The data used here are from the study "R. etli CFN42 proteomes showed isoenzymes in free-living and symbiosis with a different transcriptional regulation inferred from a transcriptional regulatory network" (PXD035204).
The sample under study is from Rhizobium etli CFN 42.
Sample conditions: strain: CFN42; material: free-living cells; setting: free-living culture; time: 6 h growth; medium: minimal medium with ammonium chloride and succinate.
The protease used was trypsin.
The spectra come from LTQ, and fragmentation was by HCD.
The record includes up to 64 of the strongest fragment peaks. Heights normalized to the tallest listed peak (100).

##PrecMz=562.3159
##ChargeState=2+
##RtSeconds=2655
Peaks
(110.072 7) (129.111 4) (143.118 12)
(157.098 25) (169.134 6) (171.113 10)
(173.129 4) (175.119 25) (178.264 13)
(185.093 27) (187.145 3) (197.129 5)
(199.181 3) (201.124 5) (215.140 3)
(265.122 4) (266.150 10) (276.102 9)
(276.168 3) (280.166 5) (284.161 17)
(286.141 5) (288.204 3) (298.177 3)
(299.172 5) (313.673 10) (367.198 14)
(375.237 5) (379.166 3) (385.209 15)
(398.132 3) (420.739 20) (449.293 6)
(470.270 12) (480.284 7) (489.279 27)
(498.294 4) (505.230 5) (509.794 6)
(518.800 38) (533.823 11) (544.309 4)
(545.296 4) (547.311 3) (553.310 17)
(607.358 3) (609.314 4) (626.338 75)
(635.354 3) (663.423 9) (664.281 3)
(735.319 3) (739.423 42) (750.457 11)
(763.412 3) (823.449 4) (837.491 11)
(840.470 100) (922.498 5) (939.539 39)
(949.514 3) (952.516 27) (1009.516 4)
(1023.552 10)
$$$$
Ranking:
1. SPVTLHNSIR (confidence 50%)
2. SPVTLHNSLR (confidence 50%)
These differ only by I and L, which have the same mass.
Observed mass: 1122.617 Da
Matched peaks under the best match:
840.470: y(7)
626.338: y(5)
739.423: y(6)
939.539: y(8)
518.800: y(9)²⁺
185.093: b(2)
489.279: y(4)
175.119: y(1)
157.098: a(2)
420.739: y(7)²⁺
284.161: b(3)
553.310: precursor-H2O²⁺
385.209: b(4)
367.198: b(4)-H2O
470.270: y(8)²⁺
266.150: b(3)-H2O
313.673: y(5)²⁺
110.072: imm(H)
480.284: b(5)-H2O
169.134: internal PV-CO
509.794: y(9)-H2O²⁺
197.129: internal PV
375.237: y(3)
201.124: internal VT
280.166: internal PVT-H2O
173.129: internal VT-CO
498.294: b(5)
823.449: y(7)-NH3
609.314: y(5)-NH3
635.354: b(6)
215.140: internal TL
288.204: y(2)
607.358: a(6)
949.514: b(9)
298.177: internal PVT
187.145: internal TL-CO